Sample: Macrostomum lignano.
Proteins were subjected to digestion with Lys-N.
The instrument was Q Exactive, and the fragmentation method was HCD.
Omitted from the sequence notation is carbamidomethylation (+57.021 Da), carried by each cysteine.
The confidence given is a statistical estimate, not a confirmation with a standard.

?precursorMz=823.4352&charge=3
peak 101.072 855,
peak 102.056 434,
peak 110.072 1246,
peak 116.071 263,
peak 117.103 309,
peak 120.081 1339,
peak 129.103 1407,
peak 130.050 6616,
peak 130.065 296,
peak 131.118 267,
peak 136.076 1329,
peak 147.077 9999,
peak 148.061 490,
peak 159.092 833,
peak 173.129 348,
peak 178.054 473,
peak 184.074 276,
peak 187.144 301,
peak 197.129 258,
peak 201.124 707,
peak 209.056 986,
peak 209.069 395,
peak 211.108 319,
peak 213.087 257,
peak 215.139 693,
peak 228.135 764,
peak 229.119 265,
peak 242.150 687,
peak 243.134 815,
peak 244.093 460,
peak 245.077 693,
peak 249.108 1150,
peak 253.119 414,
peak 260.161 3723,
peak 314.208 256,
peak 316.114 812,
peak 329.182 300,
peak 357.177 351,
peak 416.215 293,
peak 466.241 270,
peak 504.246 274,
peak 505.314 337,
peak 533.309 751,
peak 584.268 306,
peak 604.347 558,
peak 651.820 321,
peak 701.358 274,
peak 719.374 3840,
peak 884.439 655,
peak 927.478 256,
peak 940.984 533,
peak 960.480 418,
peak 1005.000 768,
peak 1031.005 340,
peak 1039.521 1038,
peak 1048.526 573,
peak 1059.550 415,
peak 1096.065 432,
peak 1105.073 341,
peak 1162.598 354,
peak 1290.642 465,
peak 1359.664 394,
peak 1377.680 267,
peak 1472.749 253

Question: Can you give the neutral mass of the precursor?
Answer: 2467.284 Da, from (m/z − 1.00728) × 3.

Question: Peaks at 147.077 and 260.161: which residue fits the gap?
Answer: Gap 113.084: leucine or isoleucine (L/I), residue mass 113.084.

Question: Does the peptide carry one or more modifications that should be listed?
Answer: Negative.

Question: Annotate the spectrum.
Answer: 147.077 is y1 +Q, 260.161 is y2 +L, 533.309 is b5, 604.347 is b6 +A, 719.374 is b7 +D, 960.480 is b10 +PGS, 1059.550 is b11 +V, 651.820 is b13^2 +NE, 884.439 is b17^2, 940.984 is b18^2 +L, 1048.526 is b20^2 +QS, 1105.073 is b21^2 +L, 130.050 is y1-NH3, 242.150 is y2-H2O, 243.134 is y2-NH3, 701.358 is b7-H2O, 1039.521 is b20-H2O^2, 1096.065 is b21-H2O^2, 505.314 is a5, 173.129 is internal-SL-CO, 187.144 is internal-LT-CO, 197.129 is internal-LT-H2O, 201.124 is internal-SL, 213.087 is internal-DP, 215.139 is internal-LT, 244.093 is internal-NE, 314.208 is internal-SLL, 329.182 is internal-LTN, 357.177 is internal-NEL, 466.241 is internal-LTNH, 584.268 is internal-PGSVNE, 101.072 is Imm-Q, 102.056 is Imm-E, 110.072 is Imm-H, 120.081 is Imm-F

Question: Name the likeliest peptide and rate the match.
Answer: KSFGIADPGSVNELTNHLQSLLQ (99%)

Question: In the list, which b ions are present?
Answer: b5, b6, b7, b10, b11, b13, b17, b18, b20 and b21.

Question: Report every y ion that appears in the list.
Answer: y1 and y2.

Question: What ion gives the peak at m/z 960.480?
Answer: For m/z 960.480, the assignment is b10: the first 10 residues (KSFGIADPGS), charge 1+.

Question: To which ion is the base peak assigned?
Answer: The peak at m/z 147.077 comes from y1, that is, the last residue (Q), charge 1+.